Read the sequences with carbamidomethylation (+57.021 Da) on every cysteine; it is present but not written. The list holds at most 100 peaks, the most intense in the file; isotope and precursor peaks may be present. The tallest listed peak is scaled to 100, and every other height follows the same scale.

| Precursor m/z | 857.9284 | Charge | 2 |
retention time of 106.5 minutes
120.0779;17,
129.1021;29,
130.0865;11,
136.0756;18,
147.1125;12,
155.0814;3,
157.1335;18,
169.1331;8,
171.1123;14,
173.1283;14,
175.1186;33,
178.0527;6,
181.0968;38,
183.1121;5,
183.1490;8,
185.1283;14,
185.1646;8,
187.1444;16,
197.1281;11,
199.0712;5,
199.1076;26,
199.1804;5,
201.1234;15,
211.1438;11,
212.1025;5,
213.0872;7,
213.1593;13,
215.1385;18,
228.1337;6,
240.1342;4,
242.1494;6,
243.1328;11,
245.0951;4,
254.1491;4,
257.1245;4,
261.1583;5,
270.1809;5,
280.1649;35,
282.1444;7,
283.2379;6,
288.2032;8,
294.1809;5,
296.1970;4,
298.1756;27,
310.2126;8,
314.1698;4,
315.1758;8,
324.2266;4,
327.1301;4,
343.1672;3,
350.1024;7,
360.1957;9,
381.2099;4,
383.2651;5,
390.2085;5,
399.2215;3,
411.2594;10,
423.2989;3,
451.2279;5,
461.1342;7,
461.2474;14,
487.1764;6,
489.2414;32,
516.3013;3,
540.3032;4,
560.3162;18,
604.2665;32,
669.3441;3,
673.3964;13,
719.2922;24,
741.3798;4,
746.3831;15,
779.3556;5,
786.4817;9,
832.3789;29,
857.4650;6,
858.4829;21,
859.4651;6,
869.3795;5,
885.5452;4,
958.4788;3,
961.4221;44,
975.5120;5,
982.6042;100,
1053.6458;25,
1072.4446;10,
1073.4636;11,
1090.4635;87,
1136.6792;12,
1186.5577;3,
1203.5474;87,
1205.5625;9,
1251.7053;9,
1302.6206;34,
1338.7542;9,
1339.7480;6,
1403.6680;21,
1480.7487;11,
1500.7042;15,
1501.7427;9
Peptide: ITPTVIEEIDDENAR
Certainty: 0.99
Other contenders: none close
Mods: none; Chemical formula: C72H119N19O29; Mass error: +0.1 ppm; Matched intensity: 43%; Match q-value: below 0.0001; Protein: Tetraspanin (G4VS95); Residues: 42-56; Precursor neutral mass: 1713.842 Da; Order taken from the database: I1-T2, N13-A14
Peak annotations: y10 at 1203.5474, y9 at 1090.4635, y8 at 961.4221, int. PTV-H2O at 280.1649, y11 at 1302.6206, y1 at 175.1186, y5 at 604.2665, y4 at 489.2414, y7 at 832.3789, int. PTV at 298.1756, y6 at 719.2922, y12 at 1403.6680, b2 at 215.1385, a2 at 187.1444, y13 at 1500.7042, b2-H2O at 197.1281, y9-H2O at 1072.4446, int. PTVI at 411.2594, y3 at 360.1957, b3-H2O at 294.1809, int. PTVIE at 540.3032, int. PTVIEE at 669.3441, int. TPTV at 399.2215

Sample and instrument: The sample was prepared from Schistosoma mansoni. The protease here was trypsin.